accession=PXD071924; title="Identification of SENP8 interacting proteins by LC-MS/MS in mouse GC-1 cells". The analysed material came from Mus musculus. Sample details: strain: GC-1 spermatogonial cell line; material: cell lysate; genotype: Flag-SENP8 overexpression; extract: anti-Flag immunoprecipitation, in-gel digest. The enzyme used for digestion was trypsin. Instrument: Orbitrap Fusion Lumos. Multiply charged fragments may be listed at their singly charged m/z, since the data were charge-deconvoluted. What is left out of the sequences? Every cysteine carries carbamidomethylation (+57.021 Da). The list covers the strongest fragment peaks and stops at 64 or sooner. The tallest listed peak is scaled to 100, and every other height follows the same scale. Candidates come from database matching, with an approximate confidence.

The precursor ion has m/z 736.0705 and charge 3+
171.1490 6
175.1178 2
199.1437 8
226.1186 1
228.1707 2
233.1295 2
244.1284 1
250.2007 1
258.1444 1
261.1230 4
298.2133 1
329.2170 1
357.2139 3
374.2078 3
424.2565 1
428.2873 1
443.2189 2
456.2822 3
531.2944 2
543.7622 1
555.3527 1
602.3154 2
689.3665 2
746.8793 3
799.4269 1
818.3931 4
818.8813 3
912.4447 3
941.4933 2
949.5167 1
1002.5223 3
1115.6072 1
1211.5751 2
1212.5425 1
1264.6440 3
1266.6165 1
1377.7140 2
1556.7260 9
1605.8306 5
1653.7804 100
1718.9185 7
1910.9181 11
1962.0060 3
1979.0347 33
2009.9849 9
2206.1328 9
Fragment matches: y1 +R at 175.1178, y4 +NNK at 531.2944, y8 at 949.5167, y12 at 1264.6440, y13 +L at 1377.7140, y13++ at 689.3665, y14++ +D at 746.8793, y15 +I at 1605.8306, y16 +I at 1718.9185, y17++ +Y at 941.4933, y18 +P at 1979.0347, b2 +VK at 228.1707, y18-NH3 at 1962.0060, LGS internal at 258.1444, PYI internal at 374.2078, PYIID internal at 602.3154
Best match: VKPYIIDLGSGNGTFLNNKR
Match probability: 0.99
Modified residues: none | Molecular formula: C99H160N28O29 | Mass error: -0.4 ppm | Intensity explained: 27% | Bonds covered: 10 of 19 | Taxon: Mus musculus | Order taken from the database: V1-K2, G9-N12, G13-L16, N17-K19